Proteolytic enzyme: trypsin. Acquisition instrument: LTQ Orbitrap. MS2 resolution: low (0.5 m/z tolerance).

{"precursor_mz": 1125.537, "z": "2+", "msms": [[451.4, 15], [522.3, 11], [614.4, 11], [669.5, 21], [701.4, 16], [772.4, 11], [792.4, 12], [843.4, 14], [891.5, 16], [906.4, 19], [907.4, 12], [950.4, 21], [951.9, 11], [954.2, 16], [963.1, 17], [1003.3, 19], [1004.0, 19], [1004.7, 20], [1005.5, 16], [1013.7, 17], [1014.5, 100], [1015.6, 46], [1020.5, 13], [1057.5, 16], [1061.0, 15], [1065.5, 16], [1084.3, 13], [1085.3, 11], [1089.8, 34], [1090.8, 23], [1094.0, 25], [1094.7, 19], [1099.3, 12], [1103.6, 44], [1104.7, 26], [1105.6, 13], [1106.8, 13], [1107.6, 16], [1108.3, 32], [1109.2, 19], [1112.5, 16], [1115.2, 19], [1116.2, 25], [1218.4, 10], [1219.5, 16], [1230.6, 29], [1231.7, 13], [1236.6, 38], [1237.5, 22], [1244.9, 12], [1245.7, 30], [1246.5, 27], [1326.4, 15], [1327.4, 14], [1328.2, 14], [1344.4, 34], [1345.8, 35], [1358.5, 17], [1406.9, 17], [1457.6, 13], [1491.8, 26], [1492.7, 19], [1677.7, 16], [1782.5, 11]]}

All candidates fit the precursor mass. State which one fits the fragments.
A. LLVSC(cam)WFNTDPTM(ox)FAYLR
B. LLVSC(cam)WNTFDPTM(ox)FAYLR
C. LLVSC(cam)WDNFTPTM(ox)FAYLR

The answer is A.

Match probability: 0.99
Explained peaks: 451.4 y3, 522.3 y4, 669.5 y5, 1014.5 y8, 1230.6 y10, 1491.8 y12, 1677.7 y13, 963.1 y15^2, 906.4 b7, 1020.5 b8, 1236.6 b10, 1112.5 y9-NH3, 1103.6 b9-H2O, 907.4 b7 M+1, 1015.6 y8 M+1, 1104.7 b9-H2O M+1, 1231.7 y10 M+1, 1237.5 b10 M+1, 1492.7 y12 M+1